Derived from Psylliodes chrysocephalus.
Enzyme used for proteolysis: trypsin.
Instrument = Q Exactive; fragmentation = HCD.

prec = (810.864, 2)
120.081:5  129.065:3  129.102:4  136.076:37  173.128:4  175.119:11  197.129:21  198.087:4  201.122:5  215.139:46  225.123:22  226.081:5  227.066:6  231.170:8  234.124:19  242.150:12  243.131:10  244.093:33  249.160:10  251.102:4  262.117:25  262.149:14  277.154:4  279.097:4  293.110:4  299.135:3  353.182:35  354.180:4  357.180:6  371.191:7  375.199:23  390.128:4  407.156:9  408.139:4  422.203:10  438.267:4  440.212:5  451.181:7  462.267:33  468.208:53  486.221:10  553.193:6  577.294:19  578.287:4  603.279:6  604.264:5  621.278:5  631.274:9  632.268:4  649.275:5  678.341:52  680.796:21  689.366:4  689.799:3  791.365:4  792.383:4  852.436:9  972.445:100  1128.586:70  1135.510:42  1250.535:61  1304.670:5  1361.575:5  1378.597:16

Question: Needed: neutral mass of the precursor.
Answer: Neutral mass: 1619.713 Da; formula: (m/z − 1.00728) × 2.

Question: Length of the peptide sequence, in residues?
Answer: 13 amino acid residues.

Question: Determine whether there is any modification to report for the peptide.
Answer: No reportable modification.

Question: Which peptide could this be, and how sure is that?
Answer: ELQDYYMTDSISR [99%]

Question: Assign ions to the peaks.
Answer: 175.12 y1; 262.15 y2; 462.27 y4; 577.29 y5; 678.34 y6; 972.45 y8; 1135.51 y9; 1250.54 y10; 1378.60 y11; 689.80 y11²⁺; 243.13 b2; 371.19 b3; 486.22 b4; 649.28 b5; 791.37 y7-H2O; 1361.58 y11-NH3; 680.80 y11-H2O²⁺; 225.12 b2-H2O; 353.18 b3-H2O; 468.21 b4-H2O; 631.27 b5-H2O; 215.14 a2; 173.13 SI-CO internal; 201.12 SI internal; 242.15 LQ internal; 244.09 QD internal; 251.10 DY-CO internal; 279.10 DY internal; 357.18 LQD internal; 407.16 QDY internal; 136.08 imm Y

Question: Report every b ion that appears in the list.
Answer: b2, b3, b4 and b5.

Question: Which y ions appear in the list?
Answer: y1, y2, y4, y5, y6, y8, y9, y10 and y11.